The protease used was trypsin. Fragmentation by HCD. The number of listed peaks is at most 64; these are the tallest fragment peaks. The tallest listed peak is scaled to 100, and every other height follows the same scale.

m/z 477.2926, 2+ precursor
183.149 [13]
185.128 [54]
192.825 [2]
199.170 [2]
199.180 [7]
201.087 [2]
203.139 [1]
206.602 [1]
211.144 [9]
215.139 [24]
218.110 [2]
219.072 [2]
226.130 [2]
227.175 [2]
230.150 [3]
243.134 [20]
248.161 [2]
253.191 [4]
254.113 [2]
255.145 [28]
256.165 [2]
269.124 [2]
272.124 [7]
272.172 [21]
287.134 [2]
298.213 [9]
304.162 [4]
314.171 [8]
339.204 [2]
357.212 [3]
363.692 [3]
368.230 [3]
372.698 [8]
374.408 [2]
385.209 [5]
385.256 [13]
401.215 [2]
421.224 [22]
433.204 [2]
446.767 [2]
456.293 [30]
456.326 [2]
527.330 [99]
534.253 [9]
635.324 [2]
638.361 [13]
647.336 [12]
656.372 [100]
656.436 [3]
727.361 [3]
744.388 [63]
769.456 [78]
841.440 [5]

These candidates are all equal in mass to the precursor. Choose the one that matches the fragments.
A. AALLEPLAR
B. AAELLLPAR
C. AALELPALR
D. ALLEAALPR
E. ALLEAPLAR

D = ALLEAALPR.

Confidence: 0.99
Labelled peaks: int(LP-CO) (183.149), b2 (185.128), int(LL-CO) (199.180), int(EA) (201.087), int(LP) (211.144), int(LE-CO) (215.139), int(LL) (227.175), int(LE) (243.134), int(EAA-H2O) (254.113), y2-NH3 (255.145), int(AAL) (256.165), int(EAA) (272.124), y2 (272.172), b3 (298.213), int(LEA) (314.171), y3-NH3 (368.230), int(LEAA) (385.209), y3 (385.256), y4 (456.293), y5 (527.330), y6-H2O (638.361), y6 (656.372), y7 (769.456)